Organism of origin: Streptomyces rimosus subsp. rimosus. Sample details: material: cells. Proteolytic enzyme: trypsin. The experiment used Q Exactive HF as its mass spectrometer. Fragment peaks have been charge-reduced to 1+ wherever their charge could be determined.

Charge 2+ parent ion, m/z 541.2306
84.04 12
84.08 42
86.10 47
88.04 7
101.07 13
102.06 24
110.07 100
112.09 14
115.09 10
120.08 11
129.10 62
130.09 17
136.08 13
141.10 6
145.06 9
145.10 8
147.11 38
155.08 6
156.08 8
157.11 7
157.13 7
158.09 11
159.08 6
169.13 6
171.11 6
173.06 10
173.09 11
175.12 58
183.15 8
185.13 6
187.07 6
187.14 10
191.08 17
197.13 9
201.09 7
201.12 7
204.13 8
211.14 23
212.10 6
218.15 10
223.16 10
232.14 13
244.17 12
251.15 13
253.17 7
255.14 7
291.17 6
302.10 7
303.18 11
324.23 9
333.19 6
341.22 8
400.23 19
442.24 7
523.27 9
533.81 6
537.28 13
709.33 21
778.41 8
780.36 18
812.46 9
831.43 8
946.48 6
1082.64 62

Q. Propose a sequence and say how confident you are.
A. DGEAGDGFGTR
Certainty: 0.99
Alternatives: none found

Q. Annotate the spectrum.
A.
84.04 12 imm E-H2O
84.08 42 ?
86.10 47 ?
88.04 7 a1
101.07 13 ?
102.06 24 imm E
110.07 100 ?
112.09 14 imm R-NH3
115.09 10 ?
120.08 11 imm F
129.10 62 ?
130.09 17 ?
136.08 13 ?
141.10 6 ?
145.06 9 a2
145.10 8 ?
147.11 38 ?
155.08 6 ?
156.08 8 ?
157.11 7 y1-H2O
157.13 7 ?
158.09 11 y1-NH3
159.08 6 ?
169.13 6 ?
171.11 6 ?
173.06 10 b2
173.09 11 ?
175.12 58 y1
183.15 8 ?
185.13 6 ?
187.07 6 ?
187.14 10 ?
191.08 17 ?
197.13 9 ?
201.09 7 ?
201.12 7 ?
204.13 8 ?
211.14 23 ?
212.10 6 ?
218.15 10 ?
223.16 10 ?
232.14 13 ?
244.17 12 ?
251.15 13 ?
253.17 7 ?
255.14 7 ?
291.17 6 ?
302.10 7 b3
303.18 11 ?
324.23 9 ?
333.19 6 y3
341.22 8 ?
400.23 19 ?
442.24 7 ?
523.27 9 ?
533.81 6 ?
537.28 13 y5
709.33 21 y7
778.41 8 ?
780.36 18 y8
812.46 9 ?
831.43 8 ?
946.48 6 ?
1082.64 62 ?

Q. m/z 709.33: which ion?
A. The peak at m/z 709.33 belongs to y7, i.e. the last 7 residues (GDGFGTR), charge 1+.